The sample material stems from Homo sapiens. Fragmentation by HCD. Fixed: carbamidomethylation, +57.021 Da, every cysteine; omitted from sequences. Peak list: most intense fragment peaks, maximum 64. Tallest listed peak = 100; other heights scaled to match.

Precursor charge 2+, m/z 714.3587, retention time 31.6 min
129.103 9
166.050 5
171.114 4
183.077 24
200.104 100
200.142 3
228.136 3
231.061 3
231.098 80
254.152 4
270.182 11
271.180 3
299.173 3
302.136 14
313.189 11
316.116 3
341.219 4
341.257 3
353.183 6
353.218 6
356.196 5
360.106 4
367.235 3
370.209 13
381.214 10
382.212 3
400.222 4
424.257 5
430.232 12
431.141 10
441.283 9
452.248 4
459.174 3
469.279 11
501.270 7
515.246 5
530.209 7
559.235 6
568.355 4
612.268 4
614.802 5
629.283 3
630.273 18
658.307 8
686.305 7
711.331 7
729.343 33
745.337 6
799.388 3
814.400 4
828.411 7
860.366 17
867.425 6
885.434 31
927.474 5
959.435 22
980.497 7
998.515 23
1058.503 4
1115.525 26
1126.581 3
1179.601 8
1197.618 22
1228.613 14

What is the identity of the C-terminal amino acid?
The residue is aspartate (D).

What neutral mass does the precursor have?
1426.703 Da, obtained as 2 × (m/z − 1.00728).

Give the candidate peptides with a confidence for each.
AQIGVVDDEAKAPD
Assignment confidence: confident, 99%
Competing matches: n/a

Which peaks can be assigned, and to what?
  171.11 IG internal
  183.08 b2-NH3
  200.10 b2
  200.14 AK internal
  231.06 DD internal
  231.10 y2
  270.18 IGV internal
  299.17 QIG internal
  302.14 y3
  313.19 b3
  316.12 DEA internal
  353.18 b4-NH3
  360.11 DDE internal
  370.21 b4
  400.22 EAKA internal
  430.23 y4
  431.14 DDEA internal
  441.28 a5
  452.25 b5-NH3
  459.17 VDDE internal
  469.28 b5
  501.27 y5
  745.34 y7
  860.37 y8
  959.44 y9
  1058.50 y10
  1115.53 y11
  1126.58 b11
  1179.60 b12-H2O
  1197.62 b12
  1228.61 y12

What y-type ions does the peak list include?
y2, y3, y4, y5, y7, y8, y9, y10, y11 and y12.

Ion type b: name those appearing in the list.
b2, b3, b4, b5, b11 and b12.

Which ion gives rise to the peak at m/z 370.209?
For m/z 370.209, the assignment is b4: the first 4 residues (AQIG), charge 1+.

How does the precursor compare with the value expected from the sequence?
m/z (calc) = 714.3543; error = +6.2 ppm.